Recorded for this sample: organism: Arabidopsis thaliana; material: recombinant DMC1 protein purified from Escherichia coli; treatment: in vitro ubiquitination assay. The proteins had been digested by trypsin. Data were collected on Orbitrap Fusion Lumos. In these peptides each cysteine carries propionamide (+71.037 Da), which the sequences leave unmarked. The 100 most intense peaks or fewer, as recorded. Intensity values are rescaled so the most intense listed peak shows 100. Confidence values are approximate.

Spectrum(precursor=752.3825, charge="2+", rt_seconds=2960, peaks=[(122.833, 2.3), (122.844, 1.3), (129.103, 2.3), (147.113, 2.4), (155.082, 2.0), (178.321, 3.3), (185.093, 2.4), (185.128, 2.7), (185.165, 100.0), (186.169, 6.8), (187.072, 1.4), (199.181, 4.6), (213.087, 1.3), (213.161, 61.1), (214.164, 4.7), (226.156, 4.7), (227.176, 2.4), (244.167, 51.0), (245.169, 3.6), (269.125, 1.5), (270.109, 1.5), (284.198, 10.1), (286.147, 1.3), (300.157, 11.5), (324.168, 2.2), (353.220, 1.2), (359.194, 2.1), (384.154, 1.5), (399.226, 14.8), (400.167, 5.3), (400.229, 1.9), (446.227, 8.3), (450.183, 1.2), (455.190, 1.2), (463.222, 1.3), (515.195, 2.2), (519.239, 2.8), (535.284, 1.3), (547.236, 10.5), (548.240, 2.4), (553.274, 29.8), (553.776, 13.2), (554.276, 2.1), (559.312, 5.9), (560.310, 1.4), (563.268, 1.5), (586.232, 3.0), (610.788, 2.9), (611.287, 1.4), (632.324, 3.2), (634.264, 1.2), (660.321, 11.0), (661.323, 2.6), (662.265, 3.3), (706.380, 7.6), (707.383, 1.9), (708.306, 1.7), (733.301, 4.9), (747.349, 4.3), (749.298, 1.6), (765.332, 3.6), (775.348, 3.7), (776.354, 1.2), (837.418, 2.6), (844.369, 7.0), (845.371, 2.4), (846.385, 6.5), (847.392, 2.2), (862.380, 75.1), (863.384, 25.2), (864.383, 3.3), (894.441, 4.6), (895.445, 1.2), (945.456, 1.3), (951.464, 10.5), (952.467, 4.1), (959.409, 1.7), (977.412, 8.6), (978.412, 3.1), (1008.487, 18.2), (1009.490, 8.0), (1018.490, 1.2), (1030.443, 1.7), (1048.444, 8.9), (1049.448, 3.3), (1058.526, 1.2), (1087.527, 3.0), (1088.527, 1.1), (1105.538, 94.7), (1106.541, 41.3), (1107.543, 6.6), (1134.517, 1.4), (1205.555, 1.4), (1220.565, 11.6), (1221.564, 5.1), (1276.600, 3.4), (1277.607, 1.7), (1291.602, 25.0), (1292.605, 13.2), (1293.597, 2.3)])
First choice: VIADPGGGMFISDPK
Conf.: 99%
Monoisotopic mass: 1502.7439 Da
Precursor mass error: +4.3 ppm
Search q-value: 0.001
Neutral mass: 1502.750 Da
Annotation: 129.103 = y1-18 | 147.113 = y1 | 155.082 = int. PG | 185.093 = int. DP-28 | 185.128 = int. IA | 185.165 = a2 | 186.169 = a2 M+1 | 187.072 = int. AD | 213.087 = int. DP | 213.161 = b2 | 214.164 = b2 M+1 | 226.156 = y2-18 | 244.167 = y2 | 245.169 = y2 M+1 | 269.125 = int. PGGG | 270.109 = int. DPG | 284.198 = b3 | 300.157 = int. IAD | 359.194 = y3 | 399.226 = b4 | 400.167 = int. PGGGM | 400.229 = b4 M+1 | 446.227 = y4 | 463.222 = int. FISD | 535.284 = b6-18 | 547.236 = int. PGGGMF | 548.240 = int. PGGGMF M+1 | 553.274 = y11^2 | 553.776 = y11^2 M+1 | 554.276 = y11^2 M+2 | 559.312 = y5 | 610.788 = y12^2 | 611.287 = y12^2 M+1 | 706.380 = y6 | 707.383 = y6 M+1 | 837.418 = y7 | 894.441 = y8 | 895.445 = y8 M+1 | 945.456 = b10 | 951.464 = y9 | 952.467 = y9 M+1 | 1008.487 = y10 | 1009.490 = y10 M+1 | 1087.527 = y11-18 | 1088.527 = y11-18 M+1 | 1105.538 = y11 | 1106.541 = y11 M+1 | 1107.543 = y11 M+2 | 1220.565 = y12 | 1221.564 = y12 M+1 | 1291.602 = y13 | 1292.605 = y13 M+1 | 1293.597 = y13 M+2